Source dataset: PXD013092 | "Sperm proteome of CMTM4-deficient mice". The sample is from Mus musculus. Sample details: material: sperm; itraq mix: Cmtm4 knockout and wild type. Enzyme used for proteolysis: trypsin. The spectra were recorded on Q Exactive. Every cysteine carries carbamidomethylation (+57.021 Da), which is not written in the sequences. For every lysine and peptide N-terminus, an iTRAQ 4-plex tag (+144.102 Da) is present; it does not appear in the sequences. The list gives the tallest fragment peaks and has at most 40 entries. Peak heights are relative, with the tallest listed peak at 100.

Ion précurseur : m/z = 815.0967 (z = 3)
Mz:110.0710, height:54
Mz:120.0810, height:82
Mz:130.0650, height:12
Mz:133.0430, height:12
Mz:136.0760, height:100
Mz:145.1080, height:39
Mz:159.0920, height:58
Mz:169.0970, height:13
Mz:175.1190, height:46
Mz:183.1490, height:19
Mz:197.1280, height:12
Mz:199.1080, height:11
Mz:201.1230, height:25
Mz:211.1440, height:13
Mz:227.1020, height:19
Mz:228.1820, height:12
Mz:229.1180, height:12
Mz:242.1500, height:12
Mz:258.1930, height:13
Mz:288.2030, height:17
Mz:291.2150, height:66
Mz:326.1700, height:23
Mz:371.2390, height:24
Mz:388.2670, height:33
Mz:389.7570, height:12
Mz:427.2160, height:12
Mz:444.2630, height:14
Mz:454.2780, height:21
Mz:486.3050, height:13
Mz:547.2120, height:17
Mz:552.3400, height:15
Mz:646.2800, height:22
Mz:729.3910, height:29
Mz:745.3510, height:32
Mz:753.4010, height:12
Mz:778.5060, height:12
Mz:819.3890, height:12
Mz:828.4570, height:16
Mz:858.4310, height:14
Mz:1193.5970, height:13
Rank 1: LIDENVVSVHDFEWISQLR (strong)
Modified residues: only the fixed ones
Elemental formula: C108[13C]3H171N28[15N]O33
Monoisotopic mass: 2442.2665 Da
Precursor mass error: +0.7 ppm
Matched intensity: 38%
Cleavages seen: 7 of 18
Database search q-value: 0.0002
Protein match: Dynein axonemal heavy chain 1 (Dnah1, E9Q8T7)
Species: Mus musculus
Observed mass: 2442.268 Da
Stretches of unproven order: I2-D3, E4-N5, V7-H10, D11-Q17
Peak identities: [(175.1190, "y1"), (288.2030, "y2"), (1193.5970, "y9"), (258.1930, "b1"), (486.3050, "b3"), (729.3910, "b5"), (828.4570, "b6"), (110.0710, "imm. H"), (120.0810, "imm. F"), (159.0920, "imm. W"), (145.1080, "tag ion")]